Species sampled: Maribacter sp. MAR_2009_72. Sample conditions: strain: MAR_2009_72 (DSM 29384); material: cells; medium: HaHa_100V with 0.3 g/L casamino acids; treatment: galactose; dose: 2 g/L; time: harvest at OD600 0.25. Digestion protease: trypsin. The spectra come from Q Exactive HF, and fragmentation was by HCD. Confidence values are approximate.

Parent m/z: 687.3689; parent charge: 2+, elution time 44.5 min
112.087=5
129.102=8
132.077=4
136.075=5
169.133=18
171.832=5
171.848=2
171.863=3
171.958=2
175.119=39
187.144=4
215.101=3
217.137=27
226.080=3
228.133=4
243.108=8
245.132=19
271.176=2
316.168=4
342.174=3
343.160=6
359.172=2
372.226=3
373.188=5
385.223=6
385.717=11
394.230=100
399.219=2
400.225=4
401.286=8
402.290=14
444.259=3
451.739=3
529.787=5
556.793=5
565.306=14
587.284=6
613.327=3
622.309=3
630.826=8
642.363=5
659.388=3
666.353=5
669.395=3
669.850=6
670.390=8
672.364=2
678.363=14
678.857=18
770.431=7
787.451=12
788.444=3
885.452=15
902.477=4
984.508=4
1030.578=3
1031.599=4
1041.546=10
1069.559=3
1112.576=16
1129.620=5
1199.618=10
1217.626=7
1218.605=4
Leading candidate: LMAGVDQSQLRR
Confidence: 99%
Mods: none
Formula: C56H100N20O18S
Calculated mass: 1372.7245 Da
Mass error: -0.9 ppm
Bond coverage: 8 of 11
Specificity: one end was not made by the enzyme
Order not shown by the fragments: S8-R11
Matched peaks: 112.087: R-NH3 immonium, 175.119: y1, 215.101: internal-VD, 217.137: a2, 228.133: internal-AGV, 245.132: b2, 316.168: b3, 343.160: internal-VDQ, 359.172: internal-MAGV, 373.188: b4, 385.223: y6-H2O^2+, 385.717: y6-NH3^2+, 394.230: y6^2+, 451.739: y7^2+, 529.787: y9^2+, 556.793: y10-NH3^2+, 565.306: y10^2+, 587.284: b6, 622.309: y11-NH3^2+, 630.826: y11^2+, 642.363: y5-NH3, 659.388: y5, 678.363: precursor-H2O^2+, 678.857: precursor-NH3^2+, 770.431: y6-NH3, 787.451: y6, 885.452: y7-NH3, 902.477: y7, 1041.546: y9-NH3, 1112.576: y10-NH3, 1199.618: b11